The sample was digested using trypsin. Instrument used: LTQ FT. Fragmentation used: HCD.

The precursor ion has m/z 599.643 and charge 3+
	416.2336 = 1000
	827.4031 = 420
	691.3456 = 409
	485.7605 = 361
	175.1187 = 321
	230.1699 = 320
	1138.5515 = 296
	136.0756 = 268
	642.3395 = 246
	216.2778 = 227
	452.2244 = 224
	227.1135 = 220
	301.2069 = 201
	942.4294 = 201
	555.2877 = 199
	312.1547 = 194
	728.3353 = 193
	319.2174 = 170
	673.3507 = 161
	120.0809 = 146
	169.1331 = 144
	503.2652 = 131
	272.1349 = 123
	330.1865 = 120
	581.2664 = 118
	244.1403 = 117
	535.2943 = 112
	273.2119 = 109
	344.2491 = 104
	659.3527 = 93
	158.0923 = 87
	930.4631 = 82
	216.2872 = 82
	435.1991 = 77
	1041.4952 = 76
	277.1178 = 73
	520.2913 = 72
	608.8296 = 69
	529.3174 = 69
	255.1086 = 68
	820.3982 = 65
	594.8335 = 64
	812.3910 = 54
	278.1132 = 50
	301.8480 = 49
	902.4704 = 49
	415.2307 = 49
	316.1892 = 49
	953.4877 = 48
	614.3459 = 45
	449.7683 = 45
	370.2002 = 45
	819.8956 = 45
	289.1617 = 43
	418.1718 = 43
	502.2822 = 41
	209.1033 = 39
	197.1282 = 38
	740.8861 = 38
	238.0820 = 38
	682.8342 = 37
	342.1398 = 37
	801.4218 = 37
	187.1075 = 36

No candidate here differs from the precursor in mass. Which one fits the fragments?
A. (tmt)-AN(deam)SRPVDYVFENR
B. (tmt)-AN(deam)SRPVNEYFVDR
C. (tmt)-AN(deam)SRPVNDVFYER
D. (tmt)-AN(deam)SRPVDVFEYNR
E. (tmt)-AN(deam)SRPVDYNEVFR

D, (tmt)-AN(deam)SRPVDVFEYNR. Counting the matched b and y ions gives 12 for A, 9 for B, 9 for C, 18 for D and 11 for E.

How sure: 99%
Interpreted peaks: y1 at 175.12, y2 at 289.16, y3 at 452.22, y4 at 581.27, y5 at 728.34, y6 at 827.40, y7 at 942.43, y8 at 1041.50, y9 at 1138.55, y11++ at 691.35, b1 at 301.21, b2 at 416.23, b3 at 503.27, b4++ at 330.19, b7++ at 485.76, b8++ at 535.29, b9++ at 608.83, b10++ at 673.35, y1-NH3 at 158.09, y2-NH3 at 272.13, y3-NH3 at 435.20, y11-NH3++ at 682.83, b4-NH3 at 642.34, b5-NH3++ at 370.20, b7-NH3 at 953.49, a1 at 273.21, int. PV-CO at 169.13, int. PV at 197.13, int. SR at 244.14, int. FE at 277.12, int. YN at 278.11, int. PVD at 312.15, imm(F) at 120.08, imm(Y) at 136.08, intact tag at 230.17